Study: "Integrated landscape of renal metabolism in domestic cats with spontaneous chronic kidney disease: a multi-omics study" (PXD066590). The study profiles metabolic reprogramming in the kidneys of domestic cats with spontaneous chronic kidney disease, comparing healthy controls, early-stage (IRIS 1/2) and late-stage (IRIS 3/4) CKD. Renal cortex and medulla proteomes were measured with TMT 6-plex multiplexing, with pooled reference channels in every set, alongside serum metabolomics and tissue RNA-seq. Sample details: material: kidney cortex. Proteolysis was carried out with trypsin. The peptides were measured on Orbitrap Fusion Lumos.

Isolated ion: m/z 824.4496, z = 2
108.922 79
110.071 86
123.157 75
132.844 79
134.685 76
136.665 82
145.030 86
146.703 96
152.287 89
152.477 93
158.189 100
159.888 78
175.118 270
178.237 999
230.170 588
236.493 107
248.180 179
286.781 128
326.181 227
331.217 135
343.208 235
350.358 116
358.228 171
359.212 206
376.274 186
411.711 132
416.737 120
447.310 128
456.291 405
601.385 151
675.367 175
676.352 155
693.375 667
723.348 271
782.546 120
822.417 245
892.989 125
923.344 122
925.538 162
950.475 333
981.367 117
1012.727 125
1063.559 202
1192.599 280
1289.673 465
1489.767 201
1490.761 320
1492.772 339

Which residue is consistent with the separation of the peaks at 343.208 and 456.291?
Peak-to-peak difference 113.083; matches leucine or isoleucine (L/I), residue mass 113.084.

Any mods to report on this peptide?
Yes. On the peptide: a TMT 6/10/11-plex tag on the N-terminus.

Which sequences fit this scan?
[+229.1629]-ESYNVQLELPAR [99%]

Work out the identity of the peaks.
175.118 is y1, 230.170 is tag ion, 326.181 is y3-NH3, 331.217 is a1, 343.208 is y3, 359.212 is b1, 456.291 is y4, 723.348 is b4, 822.417 is b5, 925.538 is y8, 950.475 is b6, 1063.559 is b7, 1192.599 is b8, 1289.673 is y11

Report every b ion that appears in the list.
b1, b4, b5, b6, b7 and b8.

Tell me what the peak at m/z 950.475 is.
The annotation at m/z 950.475 is b6, which stands for the first 6 residues (ESYNVQ), charge 1+.